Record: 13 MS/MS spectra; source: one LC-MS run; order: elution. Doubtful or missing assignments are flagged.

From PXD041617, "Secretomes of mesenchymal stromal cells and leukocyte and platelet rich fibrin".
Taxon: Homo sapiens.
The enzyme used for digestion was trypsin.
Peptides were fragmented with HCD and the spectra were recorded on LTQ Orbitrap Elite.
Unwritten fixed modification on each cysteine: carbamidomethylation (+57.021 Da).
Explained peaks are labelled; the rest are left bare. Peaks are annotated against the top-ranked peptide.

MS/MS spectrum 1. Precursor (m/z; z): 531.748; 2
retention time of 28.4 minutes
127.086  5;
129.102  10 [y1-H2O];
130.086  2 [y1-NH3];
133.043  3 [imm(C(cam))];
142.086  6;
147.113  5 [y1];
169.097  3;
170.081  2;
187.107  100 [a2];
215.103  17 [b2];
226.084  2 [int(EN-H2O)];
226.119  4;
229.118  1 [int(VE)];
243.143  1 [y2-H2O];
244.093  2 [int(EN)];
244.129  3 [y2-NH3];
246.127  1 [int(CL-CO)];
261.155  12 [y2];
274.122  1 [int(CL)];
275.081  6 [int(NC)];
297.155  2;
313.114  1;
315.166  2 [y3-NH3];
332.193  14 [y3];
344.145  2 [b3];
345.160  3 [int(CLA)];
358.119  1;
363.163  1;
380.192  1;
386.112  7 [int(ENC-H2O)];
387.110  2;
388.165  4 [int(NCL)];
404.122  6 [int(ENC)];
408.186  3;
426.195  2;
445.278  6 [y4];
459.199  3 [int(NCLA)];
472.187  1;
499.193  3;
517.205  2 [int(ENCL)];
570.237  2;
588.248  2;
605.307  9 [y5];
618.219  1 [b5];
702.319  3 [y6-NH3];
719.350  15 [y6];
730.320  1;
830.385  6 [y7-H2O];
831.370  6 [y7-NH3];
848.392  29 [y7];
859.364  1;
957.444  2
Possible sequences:
1) DVENCLANK (0.99)

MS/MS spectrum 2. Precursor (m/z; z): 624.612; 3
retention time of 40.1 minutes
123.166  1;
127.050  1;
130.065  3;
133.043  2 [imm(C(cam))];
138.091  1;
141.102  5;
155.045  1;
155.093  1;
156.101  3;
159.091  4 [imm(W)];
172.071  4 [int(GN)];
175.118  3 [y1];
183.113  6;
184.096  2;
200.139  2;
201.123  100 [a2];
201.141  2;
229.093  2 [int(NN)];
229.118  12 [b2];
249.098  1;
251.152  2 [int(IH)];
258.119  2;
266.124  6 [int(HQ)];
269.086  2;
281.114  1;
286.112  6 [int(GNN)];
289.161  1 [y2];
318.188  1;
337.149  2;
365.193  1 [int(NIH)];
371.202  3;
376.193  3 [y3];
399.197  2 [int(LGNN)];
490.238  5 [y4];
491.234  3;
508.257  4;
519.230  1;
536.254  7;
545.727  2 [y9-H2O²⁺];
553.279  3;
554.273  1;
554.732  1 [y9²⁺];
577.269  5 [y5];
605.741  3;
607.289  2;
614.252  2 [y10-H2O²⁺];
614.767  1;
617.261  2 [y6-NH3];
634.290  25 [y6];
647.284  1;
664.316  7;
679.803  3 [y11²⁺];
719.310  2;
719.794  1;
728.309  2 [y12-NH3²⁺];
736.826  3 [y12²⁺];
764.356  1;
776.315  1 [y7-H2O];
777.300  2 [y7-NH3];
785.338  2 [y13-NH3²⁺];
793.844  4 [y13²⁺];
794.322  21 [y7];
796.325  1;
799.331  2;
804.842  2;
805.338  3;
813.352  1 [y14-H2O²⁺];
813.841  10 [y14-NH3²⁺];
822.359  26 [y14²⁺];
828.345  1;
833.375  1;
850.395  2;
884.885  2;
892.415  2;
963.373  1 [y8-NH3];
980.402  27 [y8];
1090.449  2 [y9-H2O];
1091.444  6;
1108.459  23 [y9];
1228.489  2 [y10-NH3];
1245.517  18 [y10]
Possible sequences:
1) DLGNNIHQWCGSNSNR (0.99)

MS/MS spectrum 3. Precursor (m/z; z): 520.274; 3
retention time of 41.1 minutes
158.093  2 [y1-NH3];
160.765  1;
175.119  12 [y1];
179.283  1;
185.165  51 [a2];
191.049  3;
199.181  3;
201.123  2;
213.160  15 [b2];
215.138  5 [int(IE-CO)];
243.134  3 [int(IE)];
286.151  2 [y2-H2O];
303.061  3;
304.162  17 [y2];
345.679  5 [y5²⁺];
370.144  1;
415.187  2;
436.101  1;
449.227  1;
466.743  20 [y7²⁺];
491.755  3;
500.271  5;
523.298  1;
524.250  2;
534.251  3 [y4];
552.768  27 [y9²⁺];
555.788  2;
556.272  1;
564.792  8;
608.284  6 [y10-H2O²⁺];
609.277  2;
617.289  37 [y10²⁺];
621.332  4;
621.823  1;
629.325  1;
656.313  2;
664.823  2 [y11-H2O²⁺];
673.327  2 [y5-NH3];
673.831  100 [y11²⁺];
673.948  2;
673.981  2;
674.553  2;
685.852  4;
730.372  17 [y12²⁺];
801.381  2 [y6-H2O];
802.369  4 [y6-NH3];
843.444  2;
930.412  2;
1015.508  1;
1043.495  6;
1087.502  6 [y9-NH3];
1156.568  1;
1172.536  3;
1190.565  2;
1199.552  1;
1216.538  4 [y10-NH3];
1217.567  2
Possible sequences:
1) VIIEGDLERTEER (0.99)

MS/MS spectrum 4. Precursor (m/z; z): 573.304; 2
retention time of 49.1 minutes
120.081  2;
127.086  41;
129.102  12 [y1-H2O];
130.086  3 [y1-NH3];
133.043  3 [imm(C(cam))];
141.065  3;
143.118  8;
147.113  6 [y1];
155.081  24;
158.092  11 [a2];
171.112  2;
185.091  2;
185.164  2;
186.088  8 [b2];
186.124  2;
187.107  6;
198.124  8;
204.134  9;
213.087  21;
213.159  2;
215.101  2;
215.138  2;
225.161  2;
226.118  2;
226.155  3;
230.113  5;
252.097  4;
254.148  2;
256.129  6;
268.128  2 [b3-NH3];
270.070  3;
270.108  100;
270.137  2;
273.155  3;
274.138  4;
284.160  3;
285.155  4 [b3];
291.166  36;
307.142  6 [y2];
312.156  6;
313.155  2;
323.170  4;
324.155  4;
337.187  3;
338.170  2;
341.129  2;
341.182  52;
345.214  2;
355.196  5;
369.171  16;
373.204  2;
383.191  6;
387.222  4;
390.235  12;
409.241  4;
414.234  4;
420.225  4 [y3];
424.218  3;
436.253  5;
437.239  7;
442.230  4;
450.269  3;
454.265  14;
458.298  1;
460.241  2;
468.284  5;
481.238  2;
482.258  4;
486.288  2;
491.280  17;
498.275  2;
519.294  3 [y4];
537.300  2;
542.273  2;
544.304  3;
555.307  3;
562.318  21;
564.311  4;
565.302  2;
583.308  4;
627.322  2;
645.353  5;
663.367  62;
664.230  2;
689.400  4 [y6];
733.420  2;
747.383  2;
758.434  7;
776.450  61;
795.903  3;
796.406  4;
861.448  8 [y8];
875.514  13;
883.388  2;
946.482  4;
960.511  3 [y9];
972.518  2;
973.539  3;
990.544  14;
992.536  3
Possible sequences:
1) NAVGDGIVLCK (0.85)
2) other (0.15)

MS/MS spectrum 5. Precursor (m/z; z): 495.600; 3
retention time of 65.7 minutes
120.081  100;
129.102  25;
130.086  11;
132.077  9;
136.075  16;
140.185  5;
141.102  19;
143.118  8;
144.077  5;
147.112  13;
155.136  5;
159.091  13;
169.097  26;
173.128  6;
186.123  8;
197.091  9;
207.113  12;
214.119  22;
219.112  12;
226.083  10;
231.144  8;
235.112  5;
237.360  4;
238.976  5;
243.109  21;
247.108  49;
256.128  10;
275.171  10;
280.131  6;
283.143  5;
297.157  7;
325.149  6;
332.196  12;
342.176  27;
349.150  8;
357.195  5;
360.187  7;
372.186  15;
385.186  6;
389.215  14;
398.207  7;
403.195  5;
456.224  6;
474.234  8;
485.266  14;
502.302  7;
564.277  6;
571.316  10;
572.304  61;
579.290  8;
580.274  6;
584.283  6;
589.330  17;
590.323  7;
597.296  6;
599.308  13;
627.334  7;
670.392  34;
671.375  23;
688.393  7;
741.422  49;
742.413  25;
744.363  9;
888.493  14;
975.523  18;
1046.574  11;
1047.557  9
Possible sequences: unassigned

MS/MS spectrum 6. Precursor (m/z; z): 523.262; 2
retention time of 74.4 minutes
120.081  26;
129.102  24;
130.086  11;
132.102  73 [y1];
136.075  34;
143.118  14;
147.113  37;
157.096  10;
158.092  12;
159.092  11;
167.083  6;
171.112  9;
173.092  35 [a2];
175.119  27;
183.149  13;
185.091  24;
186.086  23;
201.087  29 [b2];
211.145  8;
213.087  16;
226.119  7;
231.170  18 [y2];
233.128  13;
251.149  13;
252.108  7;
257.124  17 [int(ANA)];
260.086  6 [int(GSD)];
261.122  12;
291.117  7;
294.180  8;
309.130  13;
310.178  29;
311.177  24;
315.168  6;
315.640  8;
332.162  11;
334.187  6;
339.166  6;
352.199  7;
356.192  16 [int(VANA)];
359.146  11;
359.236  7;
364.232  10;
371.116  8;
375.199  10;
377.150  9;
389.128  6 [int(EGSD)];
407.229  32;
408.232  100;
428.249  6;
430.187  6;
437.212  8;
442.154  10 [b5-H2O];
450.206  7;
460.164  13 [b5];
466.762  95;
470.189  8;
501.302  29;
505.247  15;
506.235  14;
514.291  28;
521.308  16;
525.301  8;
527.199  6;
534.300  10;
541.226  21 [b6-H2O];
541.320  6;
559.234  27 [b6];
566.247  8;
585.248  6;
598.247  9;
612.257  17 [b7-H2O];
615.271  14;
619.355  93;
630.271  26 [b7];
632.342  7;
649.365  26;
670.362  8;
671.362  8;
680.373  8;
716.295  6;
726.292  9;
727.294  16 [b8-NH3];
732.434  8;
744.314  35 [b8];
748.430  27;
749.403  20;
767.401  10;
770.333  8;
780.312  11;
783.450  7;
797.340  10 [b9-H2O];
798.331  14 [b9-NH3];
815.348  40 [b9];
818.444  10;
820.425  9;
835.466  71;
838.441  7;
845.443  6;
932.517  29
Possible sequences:
1) AEGSDVANAVL (0.99)

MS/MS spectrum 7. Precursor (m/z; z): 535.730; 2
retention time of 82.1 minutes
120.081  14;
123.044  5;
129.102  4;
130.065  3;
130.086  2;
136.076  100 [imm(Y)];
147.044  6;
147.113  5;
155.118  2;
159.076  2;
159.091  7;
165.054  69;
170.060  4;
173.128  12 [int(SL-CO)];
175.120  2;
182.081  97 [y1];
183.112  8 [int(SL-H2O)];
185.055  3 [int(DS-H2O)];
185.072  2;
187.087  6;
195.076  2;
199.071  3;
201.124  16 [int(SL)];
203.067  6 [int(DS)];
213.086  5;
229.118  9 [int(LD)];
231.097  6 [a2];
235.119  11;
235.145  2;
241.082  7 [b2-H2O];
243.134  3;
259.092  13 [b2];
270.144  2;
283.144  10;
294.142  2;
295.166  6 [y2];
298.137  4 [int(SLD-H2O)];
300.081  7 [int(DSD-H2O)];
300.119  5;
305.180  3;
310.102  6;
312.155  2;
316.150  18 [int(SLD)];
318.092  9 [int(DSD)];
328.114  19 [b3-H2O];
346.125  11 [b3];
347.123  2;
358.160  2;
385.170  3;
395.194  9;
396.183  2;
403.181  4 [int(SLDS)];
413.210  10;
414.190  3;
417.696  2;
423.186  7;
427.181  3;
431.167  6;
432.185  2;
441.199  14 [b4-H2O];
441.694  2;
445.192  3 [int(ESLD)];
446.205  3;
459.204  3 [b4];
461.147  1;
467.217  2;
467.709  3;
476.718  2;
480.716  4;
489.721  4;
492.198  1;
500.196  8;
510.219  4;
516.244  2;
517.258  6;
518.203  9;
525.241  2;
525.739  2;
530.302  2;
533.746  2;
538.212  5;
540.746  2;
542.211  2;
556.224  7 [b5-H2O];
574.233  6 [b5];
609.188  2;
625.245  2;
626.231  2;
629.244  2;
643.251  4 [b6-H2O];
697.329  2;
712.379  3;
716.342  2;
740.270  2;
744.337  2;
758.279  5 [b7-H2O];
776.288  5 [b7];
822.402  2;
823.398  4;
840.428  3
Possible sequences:
1) EESLDSDLY (0.99)

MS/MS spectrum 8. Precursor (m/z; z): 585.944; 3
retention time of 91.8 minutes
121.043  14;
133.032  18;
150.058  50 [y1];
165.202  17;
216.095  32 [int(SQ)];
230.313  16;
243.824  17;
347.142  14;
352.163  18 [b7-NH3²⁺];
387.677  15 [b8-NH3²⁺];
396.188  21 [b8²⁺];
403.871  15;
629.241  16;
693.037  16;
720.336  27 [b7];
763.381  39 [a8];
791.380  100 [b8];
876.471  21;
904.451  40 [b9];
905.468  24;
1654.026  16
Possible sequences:
1) YRGTAGNALMDGASQLM (0.90)

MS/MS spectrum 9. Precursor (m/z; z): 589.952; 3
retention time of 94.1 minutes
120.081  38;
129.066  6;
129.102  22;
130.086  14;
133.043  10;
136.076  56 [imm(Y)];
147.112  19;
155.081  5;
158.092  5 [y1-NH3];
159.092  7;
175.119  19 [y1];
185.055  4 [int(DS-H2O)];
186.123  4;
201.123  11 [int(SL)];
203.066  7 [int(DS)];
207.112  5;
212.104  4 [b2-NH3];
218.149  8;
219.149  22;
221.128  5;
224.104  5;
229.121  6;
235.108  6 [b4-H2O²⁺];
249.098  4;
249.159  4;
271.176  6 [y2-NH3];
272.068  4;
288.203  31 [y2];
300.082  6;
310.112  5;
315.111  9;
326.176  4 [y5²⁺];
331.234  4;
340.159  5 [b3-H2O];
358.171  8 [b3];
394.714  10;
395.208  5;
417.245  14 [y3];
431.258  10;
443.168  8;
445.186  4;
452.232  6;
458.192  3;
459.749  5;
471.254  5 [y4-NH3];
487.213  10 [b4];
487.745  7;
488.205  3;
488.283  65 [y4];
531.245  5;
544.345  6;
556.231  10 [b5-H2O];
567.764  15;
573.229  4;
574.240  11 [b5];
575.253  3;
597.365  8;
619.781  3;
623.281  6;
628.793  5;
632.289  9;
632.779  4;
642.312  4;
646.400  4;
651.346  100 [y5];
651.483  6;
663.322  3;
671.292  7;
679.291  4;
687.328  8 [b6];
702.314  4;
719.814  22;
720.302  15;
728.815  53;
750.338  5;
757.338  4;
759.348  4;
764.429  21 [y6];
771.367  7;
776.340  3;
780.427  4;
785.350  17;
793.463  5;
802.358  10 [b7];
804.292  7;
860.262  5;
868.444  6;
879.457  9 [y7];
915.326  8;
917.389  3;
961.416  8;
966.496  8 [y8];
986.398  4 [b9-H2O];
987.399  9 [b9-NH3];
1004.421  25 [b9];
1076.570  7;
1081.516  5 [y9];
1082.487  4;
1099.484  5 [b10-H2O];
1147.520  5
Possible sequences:
1) [Carbamyl]-GKEESLDSDLYAELR (0.85)
2) other (0.15)

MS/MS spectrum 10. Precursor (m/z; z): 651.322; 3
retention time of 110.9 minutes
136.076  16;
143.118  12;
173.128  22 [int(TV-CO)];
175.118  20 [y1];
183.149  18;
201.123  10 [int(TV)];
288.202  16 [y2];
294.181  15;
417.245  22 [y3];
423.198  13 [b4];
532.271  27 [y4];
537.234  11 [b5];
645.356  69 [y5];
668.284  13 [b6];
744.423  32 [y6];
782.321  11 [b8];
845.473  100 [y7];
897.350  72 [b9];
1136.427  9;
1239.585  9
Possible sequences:
1) DGLHNMGGDPITVIDEIR (0.99)

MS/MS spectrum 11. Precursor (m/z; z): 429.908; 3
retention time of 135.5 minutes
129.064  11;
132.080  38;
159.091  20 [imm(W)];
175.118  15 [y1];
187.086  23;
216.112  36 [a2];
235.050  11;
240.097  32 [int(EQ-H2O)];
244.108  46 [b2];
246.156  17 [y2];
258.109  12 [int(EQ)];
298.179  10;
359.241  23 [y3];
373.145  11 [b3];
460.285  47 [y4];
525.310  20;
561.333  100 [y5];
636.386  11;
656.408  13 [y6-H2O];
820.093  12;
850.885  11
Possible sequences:
1) GWEQLLTTIAR (0.99)

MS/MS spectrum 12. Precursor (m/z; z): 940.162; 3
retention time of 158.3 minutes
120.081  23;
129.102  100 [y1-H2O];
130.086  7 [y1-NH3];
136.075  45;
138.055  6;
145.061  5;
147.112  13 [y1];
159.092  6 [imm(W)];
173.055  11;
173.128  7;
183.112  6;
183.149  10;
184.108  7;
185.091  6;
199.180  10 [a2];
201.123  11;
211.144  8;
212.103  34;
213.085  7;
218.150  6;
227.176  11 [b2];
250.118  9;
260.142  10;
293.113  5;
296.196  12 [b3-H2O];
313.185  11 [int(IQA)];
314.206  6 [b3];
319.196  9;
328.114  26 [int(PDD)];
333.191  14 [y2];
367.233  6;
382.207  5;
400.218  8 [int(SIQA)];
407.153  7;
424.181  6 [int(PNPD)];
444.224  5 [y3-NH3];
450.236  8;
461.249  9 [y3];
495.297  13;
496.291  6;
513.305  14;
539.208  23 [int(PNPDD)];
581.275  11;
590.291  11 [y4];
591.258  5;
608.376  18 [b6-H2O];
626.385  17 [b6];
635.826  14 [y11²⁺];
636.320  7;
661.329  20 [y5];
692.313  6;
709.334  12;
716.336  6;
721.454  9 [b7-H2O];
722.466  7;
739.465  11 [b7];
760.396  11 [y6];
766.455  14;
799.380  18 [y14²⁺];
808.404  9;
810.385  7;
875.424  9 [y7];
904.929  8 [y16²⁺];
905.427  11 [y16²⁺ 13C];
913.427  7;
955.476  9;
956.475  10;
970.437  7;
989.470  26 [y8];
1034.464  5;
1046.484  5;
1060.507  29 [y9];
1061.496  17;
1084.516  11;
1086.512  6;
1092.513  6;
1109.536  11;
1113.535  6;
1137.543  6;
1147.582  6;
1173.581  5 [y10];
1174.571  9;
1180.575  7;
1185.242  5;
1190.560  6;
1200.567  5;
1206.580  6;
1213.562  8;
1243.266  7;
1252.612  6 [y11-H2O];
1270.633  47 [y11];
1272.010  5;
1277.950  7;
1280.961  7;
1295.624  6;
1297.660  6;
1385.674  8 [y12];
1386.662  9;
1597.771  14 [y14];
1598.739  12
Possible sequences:
1) LLSIQALLSAPNPDDPLANDVAEQWK (0.99)

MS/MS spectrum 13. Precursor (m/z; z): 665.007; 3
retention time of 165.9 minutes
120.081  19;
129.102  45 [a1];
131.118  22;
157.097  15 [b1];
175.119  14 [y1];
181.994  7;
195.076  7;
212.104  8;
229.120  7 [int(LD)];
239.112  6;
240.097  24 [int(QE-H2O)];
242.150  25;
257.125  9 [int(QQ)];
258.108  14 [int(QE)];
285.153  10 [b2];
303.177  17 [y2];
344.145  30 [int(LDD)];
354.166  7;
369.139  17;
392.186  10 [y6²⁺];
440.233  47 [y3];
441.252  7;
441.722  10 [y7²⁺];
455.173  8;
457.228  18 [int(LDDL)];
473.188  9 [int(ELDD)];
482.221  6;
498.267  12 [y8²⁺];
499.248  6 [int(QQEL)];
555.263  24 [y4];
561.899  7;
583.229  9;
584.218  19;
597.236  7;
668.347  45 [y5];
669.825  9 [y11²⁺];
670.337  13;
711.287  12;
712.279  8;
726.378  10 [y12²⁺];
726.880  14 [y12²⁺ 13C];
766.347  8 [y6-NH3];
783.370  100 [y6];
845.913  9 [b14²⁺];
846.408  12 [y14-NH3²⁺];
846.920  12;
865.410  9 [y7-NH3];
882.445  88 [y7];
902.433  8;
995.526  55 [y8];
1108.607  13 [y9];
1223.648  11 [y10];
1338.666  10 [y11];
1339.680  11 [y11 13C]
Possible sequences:
1) [Carbamyl]-LQQELDDLLVDLDHQR (0.85)
2) other (0.15)